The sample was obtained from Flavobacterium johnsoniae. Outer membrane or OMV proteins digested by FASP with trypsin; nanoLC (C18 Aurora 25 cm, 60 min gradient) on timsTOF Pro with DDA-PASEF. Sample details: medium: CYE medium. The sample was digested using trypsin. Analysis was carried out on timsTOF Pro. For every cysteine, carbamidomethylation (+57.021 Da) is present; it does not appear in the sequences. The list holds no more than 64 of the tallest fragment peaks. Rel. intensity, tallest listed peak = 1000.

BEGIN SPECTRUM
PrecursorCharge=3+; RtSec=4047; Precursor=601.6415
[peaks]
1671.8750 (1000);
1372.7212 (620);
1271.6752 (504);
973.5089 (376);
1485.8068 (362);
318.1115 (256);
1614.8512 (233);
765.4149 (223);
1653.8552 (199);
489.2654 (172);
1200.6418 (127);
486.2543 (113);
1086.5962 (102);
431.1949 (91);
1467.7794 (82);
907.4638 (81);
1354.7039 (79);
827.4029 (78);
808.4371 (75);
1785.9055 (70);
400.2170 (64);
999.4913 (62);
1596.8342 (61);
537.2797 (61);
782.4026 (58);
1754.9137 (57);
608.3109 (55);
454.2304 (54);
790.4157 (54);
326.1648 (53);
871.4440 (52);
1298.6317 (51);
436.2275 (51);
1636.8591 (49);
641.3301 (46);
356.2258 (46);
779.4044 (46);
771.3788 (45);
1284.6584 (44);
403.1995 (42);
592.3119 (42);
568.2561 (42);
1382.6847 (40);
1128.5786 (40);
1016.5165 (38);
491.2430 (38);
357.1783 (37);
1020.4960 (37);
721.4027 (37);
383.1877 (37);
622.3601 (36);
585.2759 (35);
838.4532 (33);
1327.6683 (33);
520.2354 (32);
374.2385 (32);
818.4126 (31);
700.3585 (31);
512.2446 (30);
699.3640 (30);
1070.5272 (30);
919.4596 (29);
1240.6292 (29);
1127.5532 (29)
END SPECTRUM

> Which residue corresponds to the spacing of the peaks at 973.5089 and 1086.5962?
Gap: 113.0873 | Match: leucine or isoleucine (L/I) | Residue mass: 113.0841

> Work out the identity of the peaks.
y(3) +QVK at 374.2385 | y(4) +D at 489.2654 | y(6) +YI at 765.4149 | y(8) +HA at 973.5089 | y(9) +L at 1086.5962 | y(10) +N at 1200.6418 | y(11) +A at 1271.6752 | y(12) +T at 1372.7212 | y(13) +L at 1485.8068 | y(14) +E at 1614.8512 | y(15) +G at 1671.8750 | b(3) +MGE at 318.1115 | b(4) +L at 431.1949 | y(10)-NH3²⁺ at 592.3119 | y(12)-H2O at 1354.7039 | y(14)-H2O at 1596.8342 | y(15)-H2O at 1653.8552 | b(6)-H2O at 585.2759 | b(10)-H2O at 1020.4960 | a(4) at 403.1995 | IDQ internal at 357.1783 | LTAN internal at 400.2170 | ANLH internal at 436.2275

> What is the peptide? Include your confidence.
MGELTANLHAYIDQVK (prob. 0.99)